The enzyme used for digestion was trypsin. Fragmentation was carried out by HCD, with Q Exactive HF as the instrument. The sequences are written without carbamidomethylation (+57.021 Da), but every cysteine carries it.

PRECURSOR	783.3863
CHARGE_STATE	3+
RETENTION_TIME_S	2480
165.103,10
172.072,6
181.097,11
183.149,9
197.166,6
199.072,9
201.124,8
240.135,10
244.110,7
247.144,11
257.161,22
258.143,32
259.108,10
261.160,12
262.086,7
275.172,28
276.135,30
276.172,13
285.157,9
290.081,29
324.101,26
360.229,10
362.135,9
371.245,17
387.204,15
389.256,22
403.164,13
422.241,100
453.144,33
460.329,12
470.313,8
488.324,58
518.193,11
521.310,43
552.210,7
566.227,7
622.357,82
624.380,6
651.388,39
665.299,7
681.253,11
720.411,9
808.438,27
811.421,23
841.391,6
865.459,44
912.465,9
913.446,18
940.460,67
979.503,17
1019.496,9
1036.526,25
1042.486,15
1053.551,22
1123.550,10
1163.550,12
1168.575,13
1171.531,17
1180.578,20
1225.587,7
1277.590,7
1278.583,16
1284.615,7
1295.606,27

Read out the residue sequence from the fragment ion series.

For the precursor at m/z 783.3863 in charge state 3+, the neutral mass is 2347.137 Da.

y series, read from the C-terminus, beginning at water plus a proton (19.018):
y2 275.172: +256.154 = a gap consistent with K + Q
y3 422.241: +147.069 = F
y4 521.310: +99.069 = V
y5 622.357: +101.047 = T
y6 808.438: +186.081 = W
y7 865.459: +57.021 = G
y8 979.503: +114.044 = N
y9 1036.526: +57.023 = G
y10 1123.550: +87.024 = S
y11 1180.578: +57.028 = G
y12 1295.606: +115.028 = D
Delta (MH+ - last y): 1052.54 = a stretch of undetermined residues

b series read N-terminus first; origin at a proton (1.007):
b2 276.172: +275.165 = a gap consistent with F + K
b3 389.256: +113.084 = L/I
b4 488.324: +99.068 = V
b5 651.388: +163.064 = Y
b6 811.421: +160.033 = C(+57.02)
b7 940.460: +129.039 = E
b8 1053.551: +113.091 = L/I
b9 1168.575: +115.024 = D
b10 1225.587: +57.012 = G

Combined: <gap 275.165>LVYCELDGSGNGWTVF<gap 256.154>. These steps give only the mass of each gap. L = Leu or Ile.

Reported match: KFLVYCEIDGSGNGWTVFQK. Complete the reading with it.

Gap 275.165 -> KF (275.163)
Gap 256.154 -> QK (256.154)
The whole peptide comes to 2347.131 Da, against 2347.137 measured.

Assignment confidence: 99%
What each peak is: 422.241 y3; 622.357 y5; 940.460 b7; 488.324 b4; 865.459 y7; 521.310 y4; 651.388 b5; 453.144 int(YCE); 258.143 y2-17; 276.135 int(FQ); 290.081 int(CE); 275.172 y2; 808.438 y6; 1295.606 y12; 324.101 int(YC); 1036.526 y9; 811.421 b6; 389.256 b3; 257.161 y2-18; 1053.551 b8; 1180.578 y11; 979.503 y8; 371.245 b3-18; 1278.583 y12-17; 387.204 int(WTV); 276.172 b2; 1168.575 b9; 403.164 int(CEI); 460.329 a4; 261.160 y4(2+); 1163.550 y11-17; 247.144 int(VF); 518.193 int(CEID); 1123.550 y10; 360.229 int(FLV); 1019.496 y9-17; 912.465 a7; 201.124 int(TV); 470.313 b4-18; 262.086 int(CE-28); 1277.590 y12-18; 566.227 int(YCEI); 1225.587 b10; 244.110 int(GW); 552.210 int(VYCE); 172.072 int(GN)